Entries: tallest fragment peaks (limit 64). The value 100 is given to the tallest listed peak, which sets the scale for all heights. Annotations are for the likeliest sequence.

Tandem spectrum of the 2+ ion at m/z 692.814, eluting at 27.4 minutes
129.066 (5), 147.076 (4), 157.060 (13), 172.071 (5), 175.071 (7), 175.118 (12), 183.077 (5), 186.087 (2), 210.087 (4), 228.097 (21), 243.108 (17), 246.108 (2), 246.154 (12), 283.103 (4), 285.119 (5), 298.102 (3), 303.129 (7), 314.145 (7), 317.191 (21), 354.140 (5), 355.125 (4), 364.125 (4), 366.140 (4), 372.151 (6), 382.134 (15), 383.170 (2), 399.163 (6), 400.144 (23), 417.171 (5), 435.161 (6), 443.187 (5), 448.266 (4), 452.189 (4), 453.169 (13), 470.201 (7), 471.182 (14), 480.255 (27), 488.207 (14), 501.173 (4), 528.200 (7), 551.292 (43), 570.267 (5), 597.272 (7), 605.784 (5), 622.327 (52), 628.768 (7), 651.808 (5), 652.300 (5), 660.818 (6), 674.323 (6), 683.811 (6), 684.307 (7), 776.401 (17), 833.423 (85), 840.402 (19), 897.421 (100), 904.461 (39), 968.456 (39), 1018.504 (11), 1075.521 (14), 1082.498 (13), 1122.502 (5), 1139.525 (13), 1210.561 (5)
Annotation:
129.066 internal AG
147.076 a2
157.060 b2-H2O
172.071 internal GN
175.071 b2
175.118 y1
186.087 internal NA
228.097 b3-H2O
243.108 internal AGN
246.108 b3
246.154 y2
285.119 b4-H2O
303.129 b4
314.145 internal AGNA
317.191 y3
399.163 b5-H2O
400.144 b5-NH3
417.171 b5
470.201 b6-H2O
471.182 b6-NH3
480.255 y4
488.207 b6
528.200 b7-NH3
551.292 y5
570.267 y12^2
597.272 y13-NH3^2
605.784 y13^2
622.327 y6
660.818 precursor-CH4SO^2
683.811 precursor-H2O^2
684.307 precursor-NH3^2
776.401 y8-CH4SO
833.423 y9-CH4SO
840.402 y8
897.421 y9
904.461 y10-CH4SO
968.456 y10
1018.504 y11-CH4SO
1075.521 y12-CH4SO
1082.498 y11
1122.502 y12-NH3
1139.525 y12
1210.561 y13
Assignment: SSAGNAGM[Oxidation]AAAYAAR - 99%
Modified residues: oxidation on M8
Chemical formula: C55H89N19O21S
Monoisotopic mass: 1383.6201 Da
Matched intensity: 86%
Organism: Homo sapiens
Neutral mass: 1383.613 Da
Order not fixed by the main ion series: M8-A9

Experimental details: This sample is of Homo sapiens origin. For these spectra the fragmentation method was HCD.